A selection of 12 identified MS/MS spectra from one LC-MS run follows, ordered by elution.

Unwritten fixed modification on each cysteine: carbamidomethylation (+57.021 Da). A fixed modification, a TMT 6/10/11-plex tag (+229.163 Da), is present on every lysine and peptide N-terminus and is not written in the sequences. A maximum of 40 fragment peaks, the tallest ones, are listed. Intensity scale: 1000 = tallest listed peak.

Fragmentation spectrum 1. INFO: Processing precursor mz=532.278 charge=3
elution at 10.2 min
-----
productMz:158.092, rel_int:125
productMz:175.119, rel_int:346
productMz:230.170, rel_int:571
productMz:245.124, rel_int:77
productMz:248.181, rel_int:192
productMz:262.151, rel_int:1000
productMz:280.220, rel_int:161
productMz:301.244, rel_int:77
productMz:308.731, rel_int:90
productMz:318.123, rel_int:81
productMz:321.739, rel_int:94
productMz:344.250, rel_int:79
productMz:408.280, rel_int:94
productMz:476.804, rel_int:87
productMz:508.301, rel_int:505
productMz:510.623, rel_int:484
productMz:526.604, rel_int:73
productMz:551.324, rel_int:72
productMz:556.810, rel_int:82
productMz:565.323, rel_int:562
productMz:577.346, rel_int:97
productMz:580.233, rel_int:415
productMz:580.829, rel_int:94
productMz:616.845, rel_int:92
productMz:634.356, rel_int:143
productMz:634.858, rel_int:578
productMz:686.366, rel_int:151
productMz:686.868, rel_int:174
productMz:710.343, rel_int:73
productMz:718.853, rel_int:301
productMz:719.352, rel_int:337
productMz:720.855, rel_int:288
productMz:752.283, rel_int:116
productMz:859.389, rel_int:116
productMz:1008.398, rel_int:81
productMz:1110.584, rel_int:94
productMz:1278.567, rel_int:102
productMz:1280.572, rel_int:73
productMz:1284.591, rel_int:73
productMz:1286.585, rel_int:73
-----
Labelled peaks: 175.119 y1 +R | 580.233 y4 +NMC | 752.283 y6 +GD | 1008.398 y8 +QQ | 508.301 b5 2+ | 565.323 b6 2+ +N | 158.092 y1-NH3 | 318.123 y2-NH3 | 556.810 b6-NH3 2+ | 526.604 precursor-NH3 3+ | 230.170 tag ion
Peptide call: KQQGDNMCR
Estimated confidence: 99%
Monoisotopic mass: 1593.8121 Da

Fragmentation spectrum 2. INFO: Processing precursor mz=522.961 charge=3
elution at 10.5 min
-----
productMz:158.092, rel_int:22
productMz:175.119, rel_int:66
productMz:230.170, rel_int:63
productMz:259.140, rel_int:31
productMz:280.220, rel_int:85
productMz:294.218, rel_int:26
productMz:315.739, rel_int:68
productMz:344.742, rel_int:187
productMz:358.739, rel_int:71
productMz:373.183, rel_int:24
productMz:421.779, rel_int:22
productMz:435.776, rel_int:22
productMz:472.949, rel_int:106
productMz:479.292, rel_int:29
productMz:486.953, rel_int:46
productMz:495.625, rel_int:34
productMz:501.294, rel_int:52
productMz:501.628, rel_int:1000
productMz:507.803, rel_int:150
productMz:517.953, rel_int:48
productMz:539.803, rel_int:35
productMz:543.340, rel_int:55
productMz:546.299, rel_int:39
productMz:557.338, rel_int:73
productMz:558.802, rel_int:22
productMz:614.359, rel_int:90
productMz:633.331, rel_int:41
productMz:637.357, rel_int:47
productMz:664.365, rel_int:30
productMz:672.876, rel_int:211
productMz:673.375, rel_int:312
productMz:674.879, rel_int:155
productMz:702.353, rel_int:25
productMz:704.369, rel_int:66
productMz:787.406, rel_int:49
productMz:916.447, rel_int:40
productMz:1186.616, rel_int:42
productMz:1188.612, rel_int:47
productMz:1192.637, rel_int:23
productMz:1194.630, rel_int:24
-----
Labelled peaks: 175.119 y1 +R | 546.299 y5 | 633.331 y6 +S | 704.369 y7 +A | 294.218 b1 2+ +K | 358.739 b2 2+ +E | 539.803 b6 2+ | 158.092 y1-NH3 | 259.140 y2-NH3 | 373.183 y3-NH3 | 787.406 y8-CH4SO | 916.447 y9-CH4SO | 637.357 b8-H2O 2+ | 501.628 precursor-CH4SO 3+ | 230.170 tag ion
Peptide call: KEM[Oxidation]ASGVNTR
Estimated confidence: 90%
Monoisotopic mass: 1565.8601 Da

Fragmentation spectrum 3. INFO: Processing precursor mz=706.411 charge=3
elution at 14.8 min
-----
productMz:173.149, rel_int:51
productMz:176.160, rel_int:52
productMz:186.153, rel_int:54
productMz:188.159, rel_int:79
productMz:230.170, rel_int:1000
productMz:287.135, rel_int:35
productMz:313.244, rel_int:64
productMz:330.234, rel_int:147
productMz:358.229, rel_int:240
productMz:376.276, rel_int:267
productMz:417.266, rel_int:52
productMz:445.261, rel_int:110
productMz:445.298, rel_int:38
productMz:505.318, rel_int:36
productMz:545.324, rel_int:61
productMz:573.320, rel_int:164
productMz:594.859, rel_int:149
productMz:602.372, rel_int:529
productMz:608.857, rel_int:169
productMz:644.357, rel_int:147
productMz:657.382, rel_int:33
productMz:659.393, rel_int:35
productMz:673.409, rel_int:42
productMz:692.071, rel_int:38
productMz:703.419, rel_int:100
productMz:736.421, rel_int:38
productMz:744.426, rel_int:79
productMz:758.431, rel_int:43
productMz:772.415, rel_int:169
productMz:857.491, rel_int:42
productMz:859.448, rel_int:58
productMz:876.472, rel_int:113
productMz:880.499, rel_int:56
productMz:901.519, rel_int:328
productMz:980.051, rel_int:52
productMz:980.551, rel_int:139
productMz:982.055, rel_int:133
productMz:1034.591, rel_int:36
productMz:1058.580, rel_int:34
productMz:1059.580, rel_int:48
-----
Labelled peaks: 376.276 y1 +K | 505.318 y2 +E | 602.372 y3 +P | 703.419 y4 +T | 901.519 y6 +PT | 673.409 y8 2+ +SK | 880.499 y12 2+ | 358.229 b1 +Q | 445.261 b2 +S | 573.320 b3 +Q | 644.357 b4 +A | 772.415 b5 +Q | 859.448 b6 +S | 608.857 b7 2+ +K | 657.382 b8 2+ +P | 758.431 b10 2+ +TT | 330.234 a1 | 417.266 a2 | 545.324 a3 | 744.426 a5 | 287.135 internal-SQA | 445.298 internal-SK | 230.170 tag ion
Peptide call: QSQAQSKPTTPEK
Estimated confidence: 99%
Monoisotopic mass: 2116.2097 Da

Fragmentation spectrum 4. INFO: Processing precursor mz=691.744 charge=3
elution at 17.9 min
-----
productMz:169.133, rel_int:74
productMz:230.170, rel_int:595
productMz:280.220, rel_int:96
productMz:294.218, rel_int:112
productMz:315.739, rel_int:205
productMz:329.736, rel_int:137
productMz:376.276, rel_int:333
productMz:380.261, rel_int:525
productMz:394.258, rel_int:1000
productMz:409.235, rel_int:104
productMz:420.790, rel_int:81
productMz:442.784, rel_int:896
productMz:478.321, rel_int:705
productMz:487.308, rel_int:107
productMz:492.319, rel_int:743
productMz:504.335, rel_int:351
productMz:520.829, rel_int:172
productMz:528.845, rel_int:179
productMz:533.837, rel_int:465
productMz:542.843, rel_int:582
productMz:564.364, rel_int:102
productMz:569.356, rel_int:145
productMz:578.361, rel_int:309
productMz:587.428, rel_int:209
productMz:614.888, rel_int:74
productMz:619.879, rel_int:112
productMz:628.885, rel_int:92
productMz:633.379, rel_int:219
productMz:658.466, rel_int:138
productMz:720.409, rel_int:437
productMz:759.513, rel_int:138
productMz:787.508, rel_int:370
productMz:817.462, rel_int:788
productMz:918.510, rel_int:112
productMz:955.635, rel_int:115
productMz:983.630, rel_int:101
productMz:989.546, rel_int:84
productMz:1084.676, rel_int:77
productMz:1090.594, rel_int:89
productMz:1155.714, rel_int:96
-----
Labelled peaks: 376.276 y1 +K | 504.335 y2 +Q | 633.379 y3 +E | 720.409 y4 +S | 817.462 y5 +P | 409.235 y5 2+ | 918.510 y6 +T | 989.546 y7 +A | 1090.594 y8 +T | 587.428 b1 +K | 294.218 b1 2+ | 658.466 b2 +A | 329.736 b2 2+ | 787.508 b3 +E | 394.258 b3 2+ | 442.784 b4 2+ +P | 983.630 b5 +V | 492.319 b5 2+ | 1084.676 b6 +T | 542.843 b6 2+ | 1155.714 b7 +A | 578.361 b7 2+ | 628.885 b8 2+ +T | 487.308 y2-NH3 | 533.837 b6-H2O 2+ | 569.356 b7-H2O 2+ | 619.879 b8-H2O 2+ | 759.513 a3 | 955.635 a5 | 230.170 tag ion
Peptide call: KAEPVTATPSEQK
Estimated confidence: 99%
Monoisotopic mass: 2072.2086 Da

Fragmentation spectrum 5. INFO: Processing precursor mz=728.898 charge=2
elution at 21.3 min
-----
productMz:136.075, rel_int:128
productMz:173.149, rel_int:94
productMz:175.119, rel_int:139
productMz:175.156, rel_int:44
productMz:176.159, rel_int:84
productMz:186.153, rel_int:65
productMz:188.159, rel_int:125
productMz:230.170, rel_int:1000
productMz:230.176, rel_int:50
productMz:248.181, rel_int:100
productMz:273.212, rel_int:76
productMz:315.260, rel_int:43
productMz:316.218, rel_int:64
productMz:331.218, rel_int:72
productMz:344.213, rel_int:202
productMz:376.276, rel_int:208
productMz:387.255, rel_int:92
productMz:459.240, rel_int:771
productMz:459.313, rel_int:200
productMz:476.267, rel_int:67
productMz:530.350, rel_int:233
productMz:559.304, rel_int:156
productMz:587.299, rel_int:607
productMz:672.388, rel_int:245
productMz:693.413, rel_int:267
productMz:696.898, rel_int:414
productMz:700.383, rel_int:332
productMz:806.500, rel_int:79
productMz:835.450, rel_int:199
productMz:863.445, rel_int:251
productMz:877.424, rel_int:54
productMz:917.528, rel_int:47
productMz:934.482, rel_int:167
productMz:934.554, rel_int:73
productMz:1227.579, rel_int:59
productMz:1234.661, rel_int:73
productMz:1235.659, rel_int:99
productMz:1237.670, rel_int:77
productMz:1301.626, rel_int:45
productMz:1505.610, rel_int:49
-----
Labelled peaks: 376.276 y1 +K | 344.213 b1 +N | 459.240 b2 +D | 587.299 b3 +Q | 700.383 b4 +I | 863.445 b5 +Y | 934.482 b6 +A | 459.313 y2-CH4SO | 530.350 y3-CH4SO | 693.413 y4-CH4SO | 806.500 y5-CH4SO | 934.554 y6-CH4SO | 316.218 a1 | 559.304 a3 | 672.388 a4 | 835.450 a5 | 696.898 precursor-CH4SO 2+ | 136.075 imm(Y) | 230.170 tag ion
Peptide call: NDQIYAM[Oxidation]K
Estimated confidence: 99%
Monoisotopic mass: 1455.7797 Da

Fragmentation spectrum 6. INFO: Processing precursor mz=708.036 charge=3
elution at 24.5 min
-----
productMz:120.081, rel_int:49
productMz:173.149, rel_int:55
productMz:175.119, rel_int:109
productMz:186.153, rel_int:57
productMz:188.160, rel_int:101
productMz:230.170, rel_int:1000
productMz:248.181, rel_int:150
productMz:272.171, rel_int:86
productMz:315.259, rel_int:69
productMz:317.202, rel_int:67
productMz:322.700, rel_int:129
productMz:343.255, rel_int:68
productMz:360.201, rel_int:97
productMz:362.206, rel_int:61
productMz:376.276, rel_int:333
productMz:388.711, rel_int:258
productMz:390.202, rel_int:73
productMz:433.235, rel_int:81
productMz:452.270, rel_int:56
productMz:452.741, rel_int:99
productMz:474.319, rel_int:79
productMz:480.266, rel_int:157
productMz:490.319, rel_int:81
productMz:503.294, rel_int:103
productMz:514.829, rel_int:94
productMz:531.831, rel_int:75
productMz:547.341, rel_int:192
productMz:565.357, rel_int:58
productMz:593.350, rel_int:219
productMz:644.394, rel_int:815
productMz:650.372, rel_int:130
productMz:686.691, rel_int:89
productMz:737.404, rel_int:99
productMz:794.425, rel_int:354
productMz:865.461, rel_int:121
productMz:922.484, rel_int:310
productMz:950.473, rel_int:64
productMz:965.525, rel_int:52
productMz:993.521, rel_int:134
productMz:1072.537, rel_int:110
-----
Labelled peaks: 376.276 y1 +K | 490.319 y2 +N | 547.341 y3 +G | 644.394 y4 +P | 322.700 y4 2+ | 317.202 b1 +S | 480.266 b2 +Y | 593.350 b3 +L | 650.372 b4 +G | 737.404 b5 +S | 794.425 b6 +G | 865.461 b7 +A | 922.484 b8 +G | 993.521 b9 +A | 452.270 a2 | 565.357 a3 | 965.525 a9 | 230.170 tag ion
Peptide call: SYLGSGAGAAGGGGADPGNK
Estimated confidence: 99%
Monoisotopic mass: 2121.0856 Da

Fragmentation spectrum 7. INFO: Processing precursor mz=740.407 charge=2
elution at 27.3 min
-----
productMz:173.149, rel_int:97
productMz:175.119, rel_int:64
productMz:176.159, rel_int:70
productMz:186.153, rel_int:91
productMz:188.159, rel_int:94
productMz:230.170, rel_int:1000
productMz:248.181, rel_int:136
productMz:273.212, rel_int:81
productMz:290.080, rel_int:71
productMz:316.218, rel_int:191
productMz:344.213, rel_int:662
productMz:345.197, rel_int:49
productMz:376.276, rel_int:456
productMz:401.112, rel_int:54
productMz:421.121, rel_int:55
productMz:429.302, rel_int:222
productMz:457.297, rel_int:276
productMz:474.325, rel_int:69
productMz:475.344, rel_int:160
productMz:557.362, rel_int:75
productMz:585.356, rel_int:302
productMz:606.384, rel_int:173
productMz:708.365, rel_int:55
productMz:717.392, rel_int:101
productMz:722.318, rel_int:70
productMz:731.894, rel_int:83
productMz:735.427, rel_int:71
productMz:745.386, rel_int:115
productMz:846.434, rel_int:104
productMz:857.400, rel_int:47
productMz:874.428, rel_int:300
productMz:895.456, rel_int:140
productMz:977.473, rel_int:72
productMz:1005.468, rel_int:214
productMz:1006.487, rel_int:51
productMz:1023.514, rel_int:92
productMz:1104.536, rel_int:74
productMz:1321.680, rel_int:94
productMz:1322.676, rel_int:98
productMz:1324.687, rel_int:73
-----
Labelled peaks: 376.276 y1 +K | 475.344 y2 +V | 606.384 y3 +M | 735.427 y4 +E | 895.456 y5 +C | 1023.514 y6 +Q | 344.213 b1 +N | 457.297 b2 +L | 585.356 b3 +Q | 745.386 b4 +C | 874.428 b5 +E | 1005.468 b6 +M | 1104.536 b7 +V | 1006.487 y6-NH3 | 857.400 b5-NH3 | 316.218 a1 | 429.302 a2 | 557.362 a3 | 717.392 a4 | 846.434 a5 | 977.473 a6 | 731.894 precursor-NH3 2+ | 290.080 internal-CE | 421.121 internal-CEM | 230.170 tag ion
Peptide call: NLQCEMVK
Estimated confidence: 99%
Monoisotopic mass: 1478.7991 Da

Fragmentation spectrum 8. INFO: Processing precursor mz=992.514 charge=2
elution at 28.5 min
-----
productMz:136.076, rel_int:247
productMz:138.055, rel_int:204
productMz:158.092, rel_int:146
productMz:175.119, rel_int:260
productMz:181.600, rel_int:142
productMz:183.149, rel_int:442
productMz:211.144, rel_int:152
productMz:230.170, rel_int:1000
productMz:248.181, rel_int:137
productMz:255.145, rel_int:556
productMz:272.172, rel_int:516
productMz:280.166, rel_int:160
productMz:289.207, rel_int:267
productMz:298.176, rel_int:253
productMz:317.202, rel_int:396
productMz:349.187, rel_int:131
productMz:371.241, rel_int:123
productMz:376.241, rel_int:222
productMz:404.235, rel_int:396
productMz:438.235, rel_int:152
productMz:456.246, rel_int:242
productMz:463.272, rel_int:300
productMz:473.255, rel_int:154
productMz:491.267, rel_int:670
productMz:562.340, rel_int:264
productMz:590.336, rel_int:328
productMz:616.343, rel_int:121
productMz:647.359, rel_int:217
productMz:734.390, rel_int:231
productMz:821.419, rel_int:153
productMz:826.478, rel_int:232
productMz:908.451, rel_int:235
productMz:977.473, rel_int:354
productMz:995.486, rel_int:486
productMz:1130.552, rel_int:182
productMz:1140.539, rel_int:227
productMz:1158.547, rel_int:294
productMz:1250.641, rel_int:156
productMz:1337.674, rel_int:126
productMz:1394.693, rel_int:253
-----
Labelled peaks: 175.119 y1 +R | 272.172 y2 +P | 371.241 y3 +V | 616.343 y6 +SSA | 826.478 y8 +PI | 1250.641 y12 | 1337.674 y13 +S | 1394.693 y14 +G | 317.202 b1 +S | 404.235 b2 +S | 491.267 b3 +S | 590.336 b4 +V | 647.359 b5 +G | 734.390 b6 +S | 821.419 b7 +S | 908.451 b8 +S | 995.486 b9 +S | 1158.547 b10 +Y | 158.092 y1-NH3 | 255.145 y2-NH3 | 473.255 b3-H2O | 977.473 b9-H2O | 1140.539 b10-H2O | 289.207 a1 | 376.241 a2 | 463.272 a3 | 562.340 a4 | 1130.552 a10 | 183.149 internal-PI-CO | 211.144 internal-PI | 280.166 internal-PIS-H2O | 298.176 internal-PIS | 456.246 internal-PISSA | 136.076 imm(Y) | 230.170 tag ion
Peptide call: SSSVGSSSSYPISSAVPR
Estimated confidence: 99%
Monoisotopic mass: 1983.0112 Da

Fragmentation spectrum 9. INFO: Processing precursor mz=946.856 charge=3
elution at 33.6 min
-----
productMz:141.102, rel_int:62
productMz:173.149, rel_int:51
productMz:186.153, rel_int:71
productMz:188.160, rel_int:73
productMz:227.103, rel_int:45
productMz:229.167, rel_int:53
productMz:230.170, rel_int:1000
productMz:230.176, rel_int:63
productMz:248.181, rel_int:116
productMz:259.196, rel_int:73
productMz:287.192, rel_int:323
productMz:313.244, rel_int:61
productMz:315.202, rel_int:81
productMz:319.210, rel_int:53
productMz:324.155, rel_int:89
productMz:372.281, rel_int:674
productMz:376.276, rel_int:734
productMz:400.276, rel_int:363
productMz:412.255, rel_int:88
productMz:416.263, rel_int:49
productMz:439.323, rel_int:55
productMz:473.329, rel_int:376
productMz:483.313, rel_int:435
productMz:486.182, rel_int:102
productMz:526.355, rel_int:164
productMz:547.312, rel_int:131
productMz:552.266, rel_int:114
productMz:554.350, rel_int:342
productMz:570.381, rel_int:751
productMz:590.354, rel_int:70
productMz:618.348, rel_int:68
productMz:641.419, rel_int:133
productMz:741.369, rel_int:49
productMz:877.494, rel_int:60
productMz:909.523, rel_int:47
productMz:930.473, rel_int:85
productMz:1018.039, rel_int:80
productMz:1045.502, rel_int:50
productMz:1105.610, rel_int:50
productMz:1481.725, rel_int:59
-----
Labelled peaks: 376.276 y1 +K | 473.329 y2 +P | 570.381 y3 +P | 641.419 y4 +A | 287.192 b1 +G | 400.276 b2 +I | 547.312 b3 +M[Oxidation] | 618.348 b4 +A | 483.313 b3-CH4SO | 554.350 b4-CH4SO | 877.494 b7-CH4SO | 1105.610 b9-CH4SO | 259.196 a1 | 372.281 a2 | 590.354 a4 | 227.103 internal-PE | 324.155 internal-PPE | 486.182 internal-PSEGD | 552.266 internal-PPEID | 909.523 internal-PPEIDK | 230.170 tag ion
Peptide call: GIM[Oxidation]APPEIDKSPSEGDVAPPK
Estimated confidence: 90%
Monoisotopic mass: 2837.5453 Da

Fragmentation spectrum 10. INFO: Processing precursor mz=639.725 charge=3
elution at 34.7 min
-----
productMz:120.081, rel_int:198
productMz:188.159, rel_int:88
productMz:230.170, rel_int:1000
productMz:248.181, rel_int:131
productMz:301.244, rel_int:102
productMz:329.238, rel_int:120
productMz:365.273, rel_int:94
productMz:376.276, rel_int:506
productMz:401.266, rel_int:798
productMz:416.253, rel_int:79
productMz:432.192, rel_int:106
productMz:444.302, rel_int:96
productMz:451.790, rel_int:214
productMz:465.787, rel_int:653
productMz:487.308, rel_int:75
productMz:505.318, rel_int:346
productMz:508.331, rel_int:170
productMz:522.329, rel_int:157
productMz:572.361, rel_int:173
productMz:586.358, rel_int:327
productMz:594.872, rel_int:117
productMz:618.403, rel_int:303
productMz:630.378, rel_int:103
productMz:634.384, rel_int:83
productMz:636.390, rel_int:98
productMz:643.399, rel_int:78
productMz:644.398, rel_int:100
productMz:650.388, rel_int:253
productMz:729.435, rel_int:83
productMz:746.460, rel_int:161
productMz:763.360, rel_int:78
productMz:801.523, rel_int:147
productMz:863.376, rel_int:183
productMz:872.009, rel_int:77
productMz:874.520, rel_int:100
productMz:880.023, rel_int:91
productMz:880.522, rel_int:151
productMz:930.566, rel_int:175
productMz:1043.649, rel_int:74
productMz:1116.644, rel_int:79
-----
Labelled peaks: 376.276 y1 +K | 505.318 y2 +E | 618.403 y3 +L | 746.460 y4 +Q | 874.520 y5 +Q | 1116.644 y7 +EI | 329.238 b1 +V | 801.523 b3 +KD | 401.266 b3 2+ | 930.566 b4 +E | 465.787 b4 2+ | 1043.649 b5 +I | 522.329 b5 2+ | 586.358 b6 2+ +Q | 650.388 b7 2+ +Q | 487.308 y2-H2O | 729.435 y4-NH3 | 301.244 a1 | 230.170 tag ion
Peptide call: VKDEIQQLEK
Estimated confidence: 99%
Monoisotopic mass: 1916.1551 Da

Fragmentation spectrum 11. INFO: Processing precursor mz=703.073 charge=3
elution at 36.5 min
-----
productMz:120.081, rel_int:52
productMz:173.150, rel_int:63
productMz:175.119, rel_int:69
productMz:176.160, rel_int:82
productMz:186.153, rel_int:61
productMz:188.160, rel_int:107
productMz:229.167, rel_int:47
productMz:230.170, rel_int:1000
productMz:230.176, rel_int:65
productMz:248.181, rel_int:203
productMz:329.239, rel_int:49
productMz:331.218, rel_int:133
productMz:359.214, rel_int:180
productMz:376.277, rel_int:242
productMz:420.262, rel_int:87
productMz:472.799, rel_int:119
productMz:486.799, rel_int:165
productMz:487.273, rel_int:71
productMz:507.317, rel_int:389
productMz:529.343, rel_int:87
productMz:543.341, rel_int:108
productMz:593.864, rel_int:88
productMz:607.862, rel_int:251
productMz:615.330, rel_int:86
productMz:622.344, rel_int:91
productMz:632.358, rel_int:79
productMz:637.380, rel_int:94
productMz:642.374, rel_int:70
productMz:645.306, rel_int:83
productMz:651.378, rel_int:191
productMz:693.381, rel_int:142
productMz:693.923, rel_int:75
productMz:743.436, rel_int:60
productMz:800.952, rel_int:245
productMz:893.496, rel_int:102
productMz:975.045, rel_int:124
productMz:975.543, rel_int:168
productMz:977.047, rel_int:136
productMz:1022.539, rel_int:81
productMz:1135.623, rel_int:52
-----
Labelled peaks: 376.277 y1 +K | 507.317 y2 +M | 622.344 y3 +D | 693.381 y4 +A | 893.496 y6 +SI | 1022.539 y7 +E | 1135.623 y8 +L | 359.214 b1 +E | 487.273 b2 +Q | 615.330 b3 +Q | 486.799 b4 2+ +K | 543.341 b5 2+ +L | 607.862 b6 2+ +E | 651.378 b7 2+ +S | 743.436 b9 2+ +IA | 800.952 b10 2+ +D | 642.374 b7-H2O 2+ | 331.218 a1 | 230.170 tag ion
Peptide call: EQQKLESIADMK
Estimated confidence: 99%
Monoisotopic mass: 2106.1963 Da

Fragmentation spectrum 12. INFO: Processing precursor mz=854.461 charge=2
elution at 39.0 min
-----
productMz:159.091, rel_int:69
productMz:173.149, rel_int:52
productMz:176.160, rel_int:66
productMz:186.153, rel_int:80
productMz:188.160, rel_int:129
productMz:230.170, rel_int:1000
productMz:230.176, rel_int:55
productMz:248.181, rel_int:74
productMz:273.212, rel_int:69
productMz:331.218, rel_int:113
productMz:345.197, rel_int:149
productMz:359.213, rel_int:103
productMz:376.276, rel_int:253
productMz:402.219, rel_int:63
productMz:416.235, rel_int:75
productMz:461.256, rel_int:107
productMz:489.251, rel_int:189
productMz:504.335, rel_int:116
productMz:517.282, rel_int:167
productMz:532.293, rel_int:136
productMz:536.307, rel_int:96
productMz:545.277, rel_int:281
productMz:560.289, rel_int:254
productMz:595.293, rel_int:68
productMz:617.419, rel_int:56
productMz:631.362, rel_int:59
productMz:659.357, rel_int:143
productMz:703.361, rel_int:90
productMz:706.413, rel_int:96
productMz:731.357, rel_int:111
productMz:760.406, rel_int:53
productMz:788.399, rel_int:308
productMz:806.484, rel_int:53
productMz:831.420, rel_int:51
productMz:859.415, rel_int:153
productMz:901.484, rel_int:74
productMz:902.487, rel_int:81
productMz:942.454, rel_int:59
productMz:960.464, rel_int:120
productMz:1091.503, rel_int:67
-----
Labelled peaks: 376.276 y1 +K | 504.335 y2 +Q | 617.419 y3 +I | 359.213 b1 +E | 416.235 b2 +G | 545.277 b3 +E | 731.357 b4 +W | 859.415 b5 +Q | 960.464 b6 +T | 1091.503 b7 +M | 942.454 b6-H2O | 331.218 a1 | 517.282 a3 | 703.361 a4 | 831.420 a5 | 159.091 imm(W) | 230.170 tag ion
Peptide call: EGEWQTMIQK
Estimated confidence: 99%
Monoisotopic mass: 1706.9067 Da

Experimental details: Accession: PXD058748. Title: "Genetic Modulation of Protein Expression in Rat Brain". The biological source of the sample is Rattus norvegicus. Recorded for this sample: material: whole brain. Protease for the digest: trypsin. The peptide ions were fragmented by HCD; the mass spectrometer was Orbitrap Fusion.